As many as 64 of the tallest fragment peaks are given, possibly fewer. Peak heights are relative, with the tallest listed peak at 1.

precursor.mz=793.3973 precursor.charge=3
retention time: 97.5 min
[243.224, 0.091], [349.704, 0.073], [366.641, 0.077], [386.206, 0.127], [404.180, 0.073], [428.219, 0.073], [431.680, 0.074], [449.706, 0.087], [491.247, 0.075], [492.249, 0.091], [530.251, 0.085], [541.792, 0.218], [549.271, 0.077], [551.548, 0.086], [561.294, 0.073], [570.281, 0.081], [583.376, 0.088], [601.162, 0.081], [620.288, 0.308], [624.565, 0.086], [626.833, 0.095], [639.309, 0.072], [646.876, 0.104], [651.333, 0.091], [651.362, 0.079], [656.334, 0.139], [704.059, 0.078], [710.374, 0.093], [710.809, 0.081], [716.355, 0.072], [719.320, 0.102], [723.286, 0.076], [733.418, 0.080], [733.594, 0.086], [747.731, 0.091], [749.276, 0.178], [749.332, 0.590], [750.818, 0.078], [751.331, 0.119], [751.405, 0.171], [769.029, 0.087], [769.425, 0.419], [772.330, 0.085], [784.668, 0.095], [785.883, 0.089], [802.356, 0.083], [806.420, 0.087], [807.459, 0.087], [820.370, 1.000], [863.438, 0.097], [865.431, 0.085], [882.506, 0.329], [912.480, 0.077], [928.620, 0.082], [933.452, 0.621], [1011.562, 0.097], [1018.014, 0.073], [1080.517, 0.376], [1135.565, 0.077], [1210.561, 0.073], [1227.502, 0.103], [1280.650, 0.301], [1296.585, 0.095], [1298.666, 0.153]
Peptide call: WASTPLLLEASEFLAEESQEK
P(correct): 99%
Calculated monoisotopic mass: 2377.1689 Da
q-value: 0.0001
Residues whose order the peaks leave open: W1-L6, S11-E12, S18-K21
Labelled peaks:
- y3-H2O, 386.206
- y4, 491.247
- y5, 620.288
- b6, 656.334
- y6, 749.332
- b7-H2O, 751.405
- b7, 769.425
- y7-H2O, 802.356
- y7, 820.370
- b8, 882.506
- y8, 933.452
- b9, 1011.562
- y9, 1080.517
- b12-H2O, 1280.650
- y11, 1296.585
- b12, 1298.666

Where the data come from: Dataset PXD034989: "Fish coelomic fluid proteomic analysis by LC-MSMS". Digestion protease: trypsin. Instrument | timsTOF Pro.